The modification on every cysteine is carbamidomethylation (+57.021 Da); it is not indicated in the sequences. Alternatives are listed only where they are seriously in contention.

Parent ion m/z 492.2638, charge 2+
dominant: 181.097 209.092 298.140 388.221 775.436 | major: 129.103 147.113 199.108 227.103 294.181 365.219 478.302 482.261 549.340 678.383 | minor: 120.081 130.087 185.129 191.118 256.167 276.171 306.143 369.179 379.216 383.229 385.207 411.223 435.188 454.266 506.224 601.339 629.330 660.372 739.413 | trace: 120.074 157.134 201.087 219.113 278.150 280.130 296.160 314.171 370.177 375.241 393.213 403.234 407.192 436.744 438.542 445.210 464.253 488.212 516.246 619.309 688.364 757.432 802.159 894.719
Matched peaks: 775.44 y(7) | 181.10 a(2) | 209.09 b(2) | 388.22 y(7)²⁺ | 298.14 internal PEA | 227.10 internal PE | 549.34 y(5) | 365.22 y(3) | 678.38 y(6) | 294.18 y(2) | 147.11 y(1) | 199.11 internal PE-CO | 478.30 y(4) | 482.26 internal PEALA | 129.10 y(1)-H2O | 411.22 internal PEAL | 130.09 y(1)-NH3 | 506.22 b(5) | 629.33 internal PEALAF | 435.19 b(4) | 120.08 F immonium | 306.14 b(3) | 256.17 internal ALA | 185.13 internal AL | 660.37 y(6)-H2O | 276.17 y(2)-H2O | 191.12 internal AF-CO | 385.21 internal EALA | 379.22 y(7)-H2O²⁺ | 280.13 internal PEA-H2O | 757.43 y(7)-H2O | 314.17 internal EAL | 278.15 a(3) | 619.31 b(6) | 407.19 a(4) | 201.09 internal EA | 296.16 internal EAL-H2O | 488.21 b(5)-H2O | 403.23 internal ALAF | 157.13 internal AL-CO | 219.11 internal AF | 436.74 y(8)²⁺
Match: (-17.03)-QPPEALAFK (confidence 99%)
Chemical formula: C47H70N10O13
Precursor error: +0.7 ppm
Share of listed intensity explained: 94%
Protein's organism: Homo sapiens

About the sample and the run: This one is from Homo sapiens. Enzyme used for proteolysis: trypsin. Acquired with HCD fragmentation.